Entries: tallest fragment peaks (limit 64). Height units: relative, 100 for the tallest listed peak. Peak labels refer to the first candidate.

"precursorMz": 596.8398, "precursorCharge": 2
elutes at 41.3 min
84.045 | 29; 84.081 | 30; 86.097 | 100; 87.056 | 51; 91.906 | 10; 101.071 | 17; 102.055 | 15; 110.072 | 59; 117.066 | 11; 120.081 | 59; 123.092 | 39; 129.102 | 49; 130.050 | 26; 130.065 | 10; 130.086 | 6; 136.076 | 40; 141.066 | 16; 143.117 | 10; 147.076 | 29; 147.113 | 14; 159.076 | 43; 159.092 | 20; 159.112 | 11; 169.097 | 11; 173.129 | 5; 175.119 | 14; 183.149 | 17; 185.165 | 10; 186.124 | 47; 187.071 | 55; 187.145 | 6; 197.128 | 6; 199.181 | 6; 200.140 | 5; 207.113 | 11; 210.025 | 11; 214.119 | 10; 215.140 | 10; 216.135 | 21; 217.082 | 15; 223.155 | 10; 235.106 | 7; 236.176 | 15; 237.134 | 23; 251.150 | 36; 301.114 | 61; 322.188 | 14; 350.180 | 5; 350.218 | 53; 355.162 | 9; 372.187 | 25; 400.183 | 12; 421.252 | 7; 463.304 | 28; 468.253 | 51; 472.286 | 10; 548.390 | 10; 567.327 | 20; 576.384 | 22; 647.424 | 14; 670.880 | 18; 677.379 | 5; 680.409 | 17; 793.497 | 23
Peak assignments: y1+ 147.076 | y4+ 468.253 | y5+ 567.327 | y6+ 680.409 | y7+ 793.497 | b2+ 187.071 | b3+ 301.114 | b4+ 400.183 | y1-NH3+ 130.050 | a2+ 159.076 | a4+ 372.187 | int. HLA 322.188 | int. LVH 350.218 | int. LLVH 463.304 | Imm-E-H2O 84.045 | Imm-L/I 86.097 | Imm-N 87.056 | Imm-Q 101.071 | Imm-E 102.055 | Imm-H 110.072
Peptide: GENVLLVHLAQ
How sure: 0.99
Modified residues: none; Elemental formula: C53H89N15O16; Bonds covered: 7 of 10; Source protein: U7 snRNA-associated Sm-like protein LSm11 (LSM11, P83369); Residues: 350-360; Precursor neutral mass: 1191.665 Da

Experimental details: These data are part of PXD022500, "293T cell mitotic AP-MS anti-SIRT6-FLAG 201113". The sample material stems from Homo sapiens. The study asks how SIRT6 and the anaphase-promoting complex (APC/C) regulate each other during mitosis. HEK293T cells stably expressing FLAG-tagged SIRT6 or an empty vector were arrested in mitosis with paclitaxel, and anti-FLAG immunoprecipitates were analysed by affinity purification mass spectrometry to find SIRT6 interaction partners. Experimental condition: strain: HEK293T; material: cells; treatment: paclitaxel (mitotic arrest); time: mitosis; medium: DMEM with 10% fetal bovine serum; extract: anti-FLAG immunoprecipitation, in-gel digest. The enzyme used for digestion was trypsin. Fragmentation by HCD; spectra measured on Q Exactive HF.